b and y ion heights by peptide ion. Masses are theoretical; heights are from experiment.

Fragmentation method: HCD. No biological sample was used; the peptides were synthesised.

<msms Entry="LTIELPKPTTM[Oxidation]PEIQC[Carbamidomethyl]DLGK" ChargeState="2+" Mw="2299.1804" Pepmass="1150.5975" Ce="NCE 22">
<moz>317.218 457.266 570.350 592.276 720.334 795.497 865.926 922.468 986.990 1043.532 1059.514 1241.681 1730.845</moz>
<relInt>67 30 52 22 25 31 100 54 27 23 43 29 47</relInt>
<label>"y3+" "b4+" "b5+" "y5+" "y6+" "b7+" "y15++" "y16++" "y17++" "y18++" "y9+" "b11+" "y15+"</label>
</msms>

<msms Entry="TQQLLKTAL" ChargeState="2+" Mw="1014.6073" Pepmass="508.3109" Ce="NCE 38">
<moz>132.102 203.139 230.114 273.186 304.187 358.172 432.282 471.256 658.450 712.435 786.508 813.483</moz>
<relInt>33 17 100 2 9 37 61 15 10 2 6 6</relInt>
<label>"y1+" "y2+" "b2+" "y5++" "y3+" "b3+" "y4+" "b4+" "y6+" "b6+" "y7+" "b7+"</label>
</msms>

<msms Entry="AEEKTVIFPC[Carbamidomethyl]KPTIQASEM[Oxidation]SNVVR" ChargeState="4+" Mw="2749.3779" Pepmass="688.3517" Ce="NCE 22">
<moz>175.119 201.087 274.187 361.187 373.256 386.216 425.708 458.225 459.750 469.224 487.299 504.743 508.277 568.772 574.331 581.643 605.322 611.638 634.333 652.339 658.341 660.661 677.347 721.366 724.364 726.359 751.390 771.425 788.412 807.932 826.407 850.409 859.429 868.427 871.961 907.479 916.953 918.493 937.441 950.995 990.487 1008.478 1015.517</moz>
<relInt>24 7 29 21 10 11 18 3 46 33 20 21 4 17 61 29 27 55 17 7 29 24 6 78 5 7 7 100 5 34 21 39 6 6 33 30 97 86 37 11 10 26 17</relInt>
<label>"y1+" "b2+" "y2+" "y6++" "y3+" "b7++" "y7++" "b4+" "b8++" "y8++" "y4+" "y9++" "b9++" "y10++" "y5+" "b15+++" "b16+++" "y16+++" "b17+++" "b11++" "b6+" "y17+++" "b18+++" "y6+" "y13++" "b19+++" "b13++" "b7+" "y14++" "b14++" "b22+++" "y7+" "b23+++" "y15++" "b15++" "b16++" "y16++" "b8+" "y8+" "b17++" "y17++" "y9+" "b18++"</label>
</msms>

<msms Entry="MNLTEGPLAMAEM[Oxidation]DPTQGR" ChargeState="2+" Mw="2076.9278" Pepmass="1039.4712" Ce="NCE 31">
<moz>175.119 232.140 246.091 359.175 360.199 460.222 461.247 558.299 589.265 646.286 673.326 716.832 745.342 820.362 856.423 927.460 949.404 1020.441 1151.482 1222.519 1335.603 1432.656 1489.677 1618.720 1719.768</moz>
<relInt>6 13 50 17 4 6 3 100 4 4 11 4 1 10 1 4 12 23 25 16 1 12 18 5 1</relInt>
<label>"y1+" "y2+" "b2+" "b3+" "y3+" "b4+" "y4+" "y5+" "b5+" "b6+" "y6+" "y13++" "y14++" "y7+" "b8+" "b9+" "y8+" "y9+" "y10+" "y11+" "y12+" "y13+" "y14+" "y15+" "y16+"</label>
</msms>

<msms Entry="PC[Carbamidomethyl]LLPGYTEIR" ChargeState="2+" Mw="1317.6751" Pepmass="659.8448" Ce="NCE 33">
<moz>175.119 258.091 288.203 371.175 417.246 418.219 484.259 518.293 581.312 681.357 738.378 835.431 948.515 1061.599 1221.630</moz>
<relInt>4 42 8 52 1 2 8 1 1 1 5 100 17 18 7</relInt>
<label>"y1+" "b2+" "y2+" "b3+" "y3+" "y7++" "b4+" "y4+" "b5+" "y5+" "y6+" "y7+" "y8+" "y9+" "y10+"</label>
</msms>

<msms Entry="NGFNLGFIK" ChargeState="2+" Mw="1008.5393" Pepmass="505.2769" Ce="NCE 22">
<moz>147.113 172.072 260.197 319.140 346.211 407.265 419.745 433.183 448.255 464.287 546.267 577.371 603.289 691.414 750.357 838.482 863.441 895.504</moz>
<relInt>25 35 16 41 3 8 8 7 10 51 5 27 1 100 3 48 4 30</relInt>
<label>"y1+" "b2+" "y2+" "b3+" "y6++" "y3+" "y7++" "b4+" "y8++" "y4+" "b5+" "y5+" "b6+" "y6+" "b7+" "y7+" "b8+" "y8+"</label>
</msms>

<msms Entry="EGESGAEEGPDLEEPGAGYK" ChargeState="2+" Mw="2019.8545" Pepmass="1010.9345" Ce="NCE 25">
<moz>147.113 187.071 310.176 316.114 367.198 403.146 438.235 460.167 495.256 531.205 588.283 592.309 616.793 660.247 681.315 721.352 745.836 781.354 789.290 809.865 846.311 850.394 853.381 917.903 946.413 963.478 1058.391 1078.505 1171.475 1175.558 1232.579 1300.518 1361.622 1429.560 1490.665 1561.702 1618.723 1654.672 1705.755 1874.756</moz>
<relInt>4 3 4 7 15 4 4 3 4 16 2 100 1 17 1 25 2 1 22 3 10 18 12 3 2 12 4 2 5 38 76 7 33 15 23 6 6 1 2 1</relInt>
<label>"y1+" "b2+" "y2+" "b3+" "y3+" "b4+" "y4+" "b5+" "y5+" "b6+" "y11++" "y6+" "y12++" "b7+" "y13++" "y7+" "y14++" "y15++" "b8+" "y16++" "b9+" "y8+" "y17++" "y18++" "y19++" "y9+" "b11+" "y10+" "b12+" "y11+" "y12+" "b13+" "y13+" "b14+" "y14+" "y15+" "y16+" "b17+" "y17+" "b19+"</label>
</msms>

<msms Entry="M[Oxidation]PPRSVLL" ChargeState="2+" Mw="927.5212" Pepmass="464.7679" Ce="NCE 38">
<moz>132.102 245.186 249.628 293.144 342.679 391.250 498.249 585.281 587.388 684.350 684.440 781.493 797.434</moz>
<relInt>99 30 4 13 6 7 4 46 14 56 100 62 19</relInt>
<label>"y1+" "y2+" "b4++" "b5++" "b6++" "y7++" "b4+" "b5+" "y5+" "b6+" "y6+" "y7+" "b7+"</label>
</msms>

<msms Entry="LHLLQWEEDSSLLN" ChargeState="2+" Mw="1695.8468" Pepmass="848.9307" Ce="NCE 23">
<moz>133.061 246.145 251.150 364.234 477.318 533.293 582.788 605.377 626.304 669.820 726.362 777.362 782.904 791.456 920.499 1049.542 1092.484 1164.568 1220.543 1251.600 1338.632 1451.717 1564.801</moz>
<relInt>33 87 9 8 9 8 11 21 11 45 90 8 100 21 21 25 9 12 10 25 51 94 22</relInt>
<label>"y1+" "y2+" "b2+" "b3+" "b4+" "y5+" "b9++" "b5+" "b10++" "b11++" "b12++" "y7+" "b13++" "b6+" "b7+" "b8+" "y9+" "b9+" "y10+" "b10+" "b11+" "b12+" "b13+"</label>
</msms>

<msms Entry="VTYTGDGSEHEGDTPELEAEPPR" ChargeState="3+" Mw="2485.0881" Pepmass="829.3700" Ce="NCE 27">
<moz>175.119 185.116 201.123 272.172 364.187 369.224 406.219 465.234 498.267 519.267 522.256 569.304 569.791 637.283 674.768 698.347 725.292 781.336 788.866 811.431 838.340 853.387 894.882 896.903 910.379 925.414 940.473 959.403 982.927 994.921 1011.438 1037.526 1047.438 1059.443 1061.962 1138.574 1143.493 1176.480 1194.017 1253.601 1310.622 1348.529 1439.665 1449.576 1576.724 1675.672 1917.798</moz>
<relInt>6 2 69 3 5 100 3 12 19 51 1 44 4 2 2 39 3 1 10 26 5 3 3 3 1 21 8 2 9 1 51 30 1 1 59 14 66 2 20 2 11 3 6 8 2 1 1</relInt>
<label>"y1+" "y3++" "b2+" "y2+" "b3+" "y3+" "y7++" "b4+" "y4+" "y9++" "b5+" "y5+" "y10++" "b6+" "b13++" "y6+" "b14++" "b8+" "y14++" "y7+" "b16++" "y15++" "b17++" "y16++" "b9+" "y17++" "y8+" "b18++" "y18++" "b19++" "y19++" "y9+" "b10+" "b20++" "y20++" "y10+" "y21++" "b11+" "y22++" "y11+" "y12+" "b13+" "y13+" "b14+" "y14+" "b16+" "b18+"</label>
</msms>

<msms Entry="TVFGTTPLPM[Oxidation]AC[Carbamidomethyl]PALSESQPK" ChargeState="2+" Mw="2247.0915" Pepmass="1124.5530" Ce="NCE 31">
<moz>147.113 201.123 244.166 348.192 372.224 405.213 459.256 506.261 588.299 607.309 675.331 704.361 716.334 772.876 788.415 817.445 821.402 859.452 871.926 956.505 1024.495 1116.535 1187.573 1334.608 1431.661 1544.745 1641.797</moz>
<relInt>2 21 38 7 2 8 12 6 8 4 29 1 100 6 10 5 17 2 5 62 2 22 18 8 73 5 43</relInt>
<label>"y1+" "b2+" "y2+" "b3+" "y3+" "b4+" "y4+" "b5+" "y5+" "b6+" "y6+" "b7+" "y13++" "y14++" "y7+" "b8+" "y15++" "y8+" "y16++" "y9+" "y19++" "y10+" "y11+" "y12+" "y13+" "y14+" "y15+"</label>
</msms>

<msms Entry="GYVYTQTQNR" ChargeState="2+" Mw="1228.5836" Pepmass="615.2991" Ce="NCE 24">
<moz>175.119 221.092 289.162 320.160 417.220 455.723 483.224 505.257 518.268 646.327 747.374 910.438 1009.506</moz>
<relInt>13 56 9 60 10 27 9 19 27 32 62 100 27</relInt>
<label>"y1+" "b2+" "y2+" "b3+" "y3+" "y7++" "b4+" "y8++" "y4+" "y5+" "y6+" "y7+" "y8+"</label>
</msms>

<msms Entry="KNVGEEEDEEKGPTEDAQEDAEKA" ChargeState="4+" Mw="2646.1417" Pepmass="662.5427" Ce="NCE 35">
<moz>218.150 243.145 342.214 347.193 395.682 399.235 418.230 528.278 533.257 644.289 657.320 662.299 672.799 721.326 771.850 786.363 790.358 861.395 893.884 901.390 976.422 1030.432 1159.475</moz>
<relInt>55 8 16 20 3 3 28 23 28 33 25 100 5 3 4 8 11 5 30 9 4 4 5</relInt>
<label>"y2+" "b2+" "b3+" "y3+" "y7++" "b4+" "y4+" "b5+" "y5+" "b11++" "b6+" "y6+" "b12++" "b13++" "b14++" "b7+" "y7+" "y8+" "b16++" "b8+" "y9+" "b9+" "b10+"</label>
</msms>

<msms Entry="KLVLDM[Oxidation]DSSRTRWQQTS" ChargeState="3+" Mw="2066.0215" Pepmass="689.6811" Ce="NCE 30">
<moz>106.050 207.098 242.186 285.186 335.156 341.255 454.339 459.734 569.366 575.292 618.808 631.824 676.321 749.839 807.352 831.428 863.894 906.443 913.429 969.971</moz>
<relInt>4 3 16 9 2 13 5 5 5 3 32 3 6 21 17 5 50 3 100 57</relInt>
<label>"y1+" "y2+" "b2+" "b5++" "y3+" "b3+" "b4+" "b8++" "b5+" "y9++" "y10++" "b11++" "y11++" "y12++" "y13++" "b7+" "y14++" "y7+" "y15++" "y16++"</label>
</msms>